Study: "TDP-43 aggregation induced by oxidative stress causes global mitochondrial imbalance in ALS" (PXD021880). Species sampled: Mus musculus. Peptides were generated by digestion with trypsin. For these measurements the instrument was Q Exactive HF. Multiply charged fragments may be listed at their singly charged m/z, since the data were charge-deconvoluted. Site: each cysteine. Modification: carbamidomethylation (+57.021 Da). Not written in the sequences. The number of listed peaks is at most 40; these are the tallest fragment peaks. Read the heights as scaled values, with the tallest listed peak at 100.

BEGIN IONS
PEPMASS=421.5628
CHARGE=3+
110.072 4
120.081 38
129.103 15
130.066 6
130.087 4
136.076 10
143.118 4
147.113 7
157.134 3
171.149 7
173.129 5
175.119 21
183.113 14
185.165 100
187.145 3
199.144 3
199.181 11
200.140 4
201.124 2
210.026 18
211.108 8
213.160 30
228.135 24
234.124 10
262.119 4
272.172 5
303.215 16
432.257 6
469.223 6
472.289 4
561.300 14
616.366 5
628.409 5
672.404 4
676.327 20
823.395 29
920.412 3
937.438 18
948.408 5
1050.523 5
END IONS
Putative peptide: LVLNFDEEKR (high, 99%)
PTMs: none
Error: -0.1 ppm
Explained intensity: 70%
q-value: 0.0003
Source protein: Nucleolar protein 12 (Nol12, Q8BG17)
Residues: 19-28
Species: Mus musculus
Stretches of unproven order: L1-V2
What each peak is: imm F at 120.081 | y1 at 175.119 | a2 at 185.165 | internal LN-CO at 200.140 | b2 at 213.160 | internal LN at 228.135 | internal NF-CO at 234.124 | internal NF at 262.119 | y2 at 303.215 | y3 at 432.257 | y7^2 at 469.223 | y4 at 561.300 | y5 at 676.327 | y6 at 823.395 | y7-NH3 at 920.412 | y7 at 937.438 | y8 at 1050.523